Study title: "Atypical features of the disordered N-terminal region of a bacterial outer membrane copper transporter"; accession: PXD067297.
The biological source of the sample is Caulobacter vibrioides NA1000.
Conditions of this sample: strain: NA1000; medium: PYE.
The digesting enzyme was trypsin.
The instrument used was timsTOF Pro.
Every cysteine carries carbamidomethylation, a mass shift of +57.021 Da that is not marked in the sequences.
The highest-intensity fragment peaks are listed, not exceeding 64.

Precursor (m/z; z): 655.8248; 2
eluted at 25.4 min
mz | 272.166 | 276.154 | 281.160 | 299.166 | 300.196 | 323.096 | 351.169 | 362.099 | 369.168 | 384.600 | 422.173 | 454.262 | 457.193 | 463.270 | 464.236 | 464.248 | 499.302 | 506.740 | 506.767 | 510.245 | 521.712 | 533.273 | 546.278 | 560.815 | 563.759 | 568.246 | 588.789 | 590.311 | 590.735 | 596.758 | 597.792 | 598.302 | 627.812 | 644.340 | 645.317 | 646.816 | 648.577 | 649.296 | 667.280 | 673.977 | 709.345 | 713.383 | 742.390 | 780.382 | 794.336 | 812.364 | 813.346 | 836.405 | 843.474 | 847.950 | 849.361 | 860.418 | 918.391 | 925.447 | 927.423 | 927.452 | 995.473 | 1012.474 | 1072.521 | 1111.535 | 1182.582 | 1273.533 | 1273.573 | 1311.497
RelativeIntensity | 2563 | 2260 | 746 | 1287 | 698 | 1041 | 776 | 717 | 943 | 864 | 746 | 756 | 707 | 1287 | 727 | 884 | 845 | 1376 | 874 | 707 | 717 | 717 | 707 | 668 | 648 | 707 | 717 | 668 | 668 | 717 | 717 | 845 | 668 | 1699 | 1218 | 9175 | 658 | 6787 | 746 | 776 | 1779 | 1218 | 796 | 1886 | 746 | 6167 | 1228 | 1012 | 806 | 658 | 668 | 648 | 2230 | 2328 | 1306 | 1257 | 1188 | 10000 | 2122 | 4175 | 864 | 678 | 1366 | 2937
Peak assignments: 276.154 is y2; 649.296 is y5; 812.364 is y6; 925.447 is y7; 1012.474 is y8; 506.740 is y8++; 1111.535 is y9; 1182.582 is y10; 299.166 is b3; 794.336 is y6-H2O; 281.160 is b3-H2O; 644.340 is b6-H2O; 645.317 is b6-NH3; 646.816 is prec-H2O++
What it could be:
1. QAVSLYCNVEK (0.99)
Mods: only the fixed ones
Calculated monoisotopic mass: 1309.6336 Da
Share of listed intensity explained: 49%
Observed mass: 1309.635 Da
Order not shown by the fragments: C7-V9, E10-K11